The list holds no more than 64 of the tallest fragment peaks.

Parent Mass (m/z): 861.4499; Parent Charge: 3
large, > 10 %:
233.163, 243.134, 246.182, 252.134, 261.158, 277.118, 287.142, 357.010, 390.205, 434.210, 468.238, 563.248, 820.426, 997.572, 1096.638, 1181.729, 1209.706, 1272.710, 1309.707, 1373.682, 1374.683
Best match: [+42.0106]-MLFEVGETVVYPHHGAATIIEVK
Reliability: 60%
Observed mass: 2581.328 Da
Matched peaks: 246.182 = y(2); 287.142 = b(2); 390.205 = internal LFE; 434.210 = b(3); 563.248 = b(4); 1272.710 = y(12)

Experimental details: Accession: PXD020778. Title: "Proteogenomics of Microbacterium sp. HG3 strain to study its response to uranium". Sample from Microbacterium sp. Sample details: strain: HG3. Protease for the digest: trypsin. Instrument for these spectra: Q Exactive HF.